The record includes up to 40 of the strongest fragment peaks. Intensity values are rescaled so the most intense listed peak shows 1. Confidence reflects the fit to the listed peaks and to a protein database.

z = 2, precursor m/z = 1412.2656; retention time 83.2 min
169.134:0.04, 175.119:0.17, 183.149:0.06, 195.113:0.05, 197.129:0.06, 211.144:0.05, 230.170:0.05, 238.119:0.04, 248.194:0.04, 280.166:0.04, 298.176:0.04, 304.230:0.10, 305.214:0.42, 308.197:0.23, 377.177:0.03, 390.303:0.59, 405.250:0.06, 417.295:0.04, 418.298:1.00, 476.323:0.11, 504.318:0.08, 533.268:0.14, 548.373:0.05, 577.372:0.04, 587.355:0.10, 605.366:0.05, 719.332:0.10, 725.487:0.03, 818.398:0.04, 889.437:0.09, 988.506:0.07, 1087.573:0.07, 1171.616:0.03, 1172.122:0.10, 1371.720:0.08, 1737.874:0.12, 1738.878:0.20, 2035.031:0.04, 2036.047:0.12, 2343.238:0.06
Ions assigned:
m/z 175.119: y1 +R
m/z 377.177: y3 +SD
m/z 533.268: y5 +GV
m/z 719.332: y7 +GE
m/z 818.398: y8 +V
m/z 889.437: y9 +A
m/z 988.506: y10 +V
m/z 1087.573: y11 +V
m/z 1371.720: y15
m/z 418.298: b1 +[TMTpro]-L
m/z 725.487: b4 +PPL
m/z 1737.874: y19-CH4SO
m/z 390.303: a1
m/z 169.134: internal PV-CO
m/z 183.149: internal PL-CO
m/z 195.113: internal PP
m/z 197.129: internal PV
m/z 211.144: internal PL
m/z 280.166: internal PVT-H2O
m/z 298.176: internal PVT
m/z 308.197: internal PPL
m/z 405.250: internal PPLP
m/z 504.318: internal PPLPV
m/z 605.366: internal PPLPVT
m/z 305.214: intact tag
m/z 1738.878: y19-CH4SO isotope
Rank 1: [TMTpro]-LPPLPVTPGM[Oxidation]EGAGVVVAVGEGVSDR (90%)
Theoretical neutral mass: 2822.5173 Da
Precursor mass error: -0.2 ppm
Bond coverage: 11 of 25
Order not fixed by the main ion series: P2-L4, P5-E11, G12-V15, G20-E21, G22-V23, S24-D25

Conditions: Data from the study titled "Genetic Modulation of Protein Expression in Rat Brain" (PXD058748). This sample is of Rattus norvegicus origin. Experimental condition: material: whole brain. Peptides were generated by digestion with trypsin. Mass spectrometer Orbitrap Fusion, fragmentation HCD.